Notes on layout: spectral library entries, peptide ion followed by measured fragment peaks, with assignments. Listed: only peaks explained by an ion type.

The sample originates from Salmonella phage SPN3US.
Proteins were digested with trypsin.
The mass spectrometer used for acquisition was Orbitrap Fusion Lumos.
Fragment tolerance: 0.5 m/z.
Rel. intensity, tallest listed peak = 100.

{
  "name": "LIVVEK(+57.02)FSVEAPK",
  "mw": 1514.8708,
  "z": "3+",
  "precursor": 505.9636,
  "peaks": [[120.17, 42, "imm(F)"], [147.23, 20, "y1"], [199.29, 100, "a2"], [227.24, 39, "b2"], [244.24, 45, "y2"], [315.25, 20, "y3"], [407.24, 30, "b4-18"], [481.85, 16, "y8^2+"], [546.42, 20, "y9^2+"], [595.83, 40, "y10^2+"], [630.39, 13, "y6"], [645.48, 92, "y11^2+"], [702.04, 17, "y12^2+"], [777.44, 20, "y7"]]
}
Confidence: 90%

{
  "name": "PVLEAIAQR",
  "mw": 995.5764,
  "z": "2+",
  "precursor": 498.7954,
  "peaks": [[169.23, 75, "a2"], [175.25, 6, "y1"], [197.28, 48, "b2"], [286.24, 3, "y2-17"], [303.29, 2, "y2"], [310.35, 10, "b3"], [357.29, 4, "y3-17"], [374.30, 9, "y3"], [411.36, 2, "a4"], [439.34, 5, "b4"], [482.30, 2, "a5"], [487.36, 11, "y4"], [510.34, 4, "b5"], [558.39, 31, "y5"], [559.37, 1, "y5 13C"], [669.35, 3, "y6-18"], [687.42, 40, "y6"], [688.44, 2, "y6 13C"], [800.49, 100, "y7"], [801.45, 6, "y7 13C"], [899.56, 22, "y8"], [900.54, 1, "y8 13C"]]
}
Confidence: 99%